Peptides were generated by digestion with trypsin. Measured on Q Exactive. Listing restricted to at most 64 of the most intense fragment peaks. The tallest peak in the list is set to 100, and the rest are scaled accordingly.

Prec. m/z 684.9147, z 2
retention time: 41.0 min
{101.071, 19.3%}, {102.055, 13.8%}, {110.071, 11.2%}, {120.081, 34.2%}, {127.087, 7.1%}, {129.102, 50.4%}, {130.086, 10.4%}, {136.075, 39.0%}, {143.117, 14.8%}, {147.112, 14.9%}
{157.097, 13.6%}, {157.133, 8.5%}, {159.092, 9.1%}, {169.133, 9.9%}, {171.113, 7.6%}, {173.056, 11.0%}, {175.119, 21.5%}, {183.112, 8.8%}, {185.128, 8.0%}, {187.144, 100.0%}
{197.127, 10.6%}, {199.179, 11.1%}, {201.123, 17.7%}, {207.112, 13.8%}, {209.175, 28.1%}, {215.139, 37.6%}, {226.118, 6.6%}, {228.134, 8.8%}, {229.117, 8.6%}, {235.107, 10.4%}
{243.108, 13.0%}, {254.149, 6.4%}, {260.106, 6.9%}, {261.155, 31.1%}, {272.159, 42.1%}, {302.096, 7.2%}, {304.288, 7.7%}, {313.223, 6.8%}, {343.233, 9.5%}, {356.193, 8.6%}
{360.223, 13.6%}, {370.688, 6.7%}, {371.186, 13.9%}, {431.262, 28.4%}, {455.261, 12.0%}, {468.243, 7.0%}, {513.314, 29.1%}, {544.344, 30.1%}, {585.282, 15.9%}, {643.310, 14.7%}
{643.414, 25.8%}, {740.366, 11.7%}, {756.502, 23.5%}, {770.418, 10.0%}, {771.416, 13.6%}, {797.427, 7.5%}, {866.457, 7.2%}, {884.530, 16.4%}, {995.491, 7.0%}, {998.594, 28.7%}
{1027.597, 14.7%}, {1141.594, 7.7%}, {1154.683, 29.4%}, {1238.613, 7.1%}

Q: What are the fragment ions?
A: 147.112 -> y1 +K, 261.155 -> y2 +N, 360.223 -> y3 +V, 431.262 -> y4 +A, 544.344 -> y5 +I, 643.414 -> y6 +V, 756.502 -> y7 +L, 998.594 -> y9 +NQ, 1154.683 -> y11 +GV, 215.139 -> b2 +TL, 272.159 -> b3 +G, 129.102 -> y1-H2O, 130.086 -> y1-NH3, 197.127 -> b2-H2O, 254.149 -> b3-H2O, 468.243 -> b5-NH3, 187.144 -> a2, 143.117 -> int. LG-CO, 157.097 -> int. GV, 157.133 -> int. IA-CO, 171.113 -> int. LG, 185.128 -> int. IA, 243.108 -> int. NQ, 356.193 -> int. NQL, 455.261 -> int. VNQL, 101.071 -> Imm-Q

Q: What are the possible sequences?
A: TLGVNQLVIAVNK 99%

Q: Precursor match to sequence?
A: The mass error is +0.9 ppm, as the calculated m/z is 684.9141.

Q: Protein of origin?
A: Putative elongation factor Tu (TGGT1_320570, S7UJX2), residues 284 to 296.

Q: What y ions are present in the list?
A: y1, y2, y3, y4, y5, y6, y7, y9 and y11.

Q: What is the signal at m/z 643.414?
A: The m/z 643.414 peak is y6, meaning the last 6 residues (VIAVNK), charge 1+.